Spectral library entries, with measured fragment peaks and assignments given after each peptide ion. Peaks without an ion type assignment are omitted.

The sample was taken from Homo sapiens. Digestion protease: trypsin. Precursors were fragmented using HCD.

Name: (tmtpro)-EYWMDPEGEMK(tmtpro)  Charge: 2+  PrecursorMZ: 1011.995
#1 pico 305.22 intens. 14 (tag ion)
#2 pico 350.15 intens. 3 (internal YW)
#3 pico 406.26 intens. 10 (a1+)
#4 pico 413.17 intens. 5 (internal PEGE)
#5 pico 434.26 intens. 55 (b1+)
#6 pico 451.32 intens. 28 (y1+)
#7 pico 569.33 intens. 12 (a2+)
#8 pico 582.36 intens. 22 (y2+)
#9 pico 597.32 intens. 38 (b2+)
#10 pico 711.40 intens. 6 (y3+)
#11 pico 755.41 intens. 19 (a3+)
#12 pico 768.42 intens. 26 (y4+)
#13 pico 783.40 intens. 28 (b3+)
#14 pico 886.45 intens. 4 (a4+)
#15 pico 897.47 intens. 6 (y5+)
#16 pico 914.44 intens. 17 (b4+)
#17 pico 976.51 intens. 7 (y6-H2O+)
#18 pico 994.52 intens. 100 (y6+)
#19 pico 1029.47 intens. 78 (b5+)
#20 pico 1109.55 intens. 13 (y7+)
#21 pico 1240.59 intens. 7 (y8+)
#22 pico 1255.56 intens. 6 (b7+)
#23 pico 1426.66 intens. 4 (y9+)
#24 pico 1441.62 intens. 4 (b9+)
Conf.: almost certain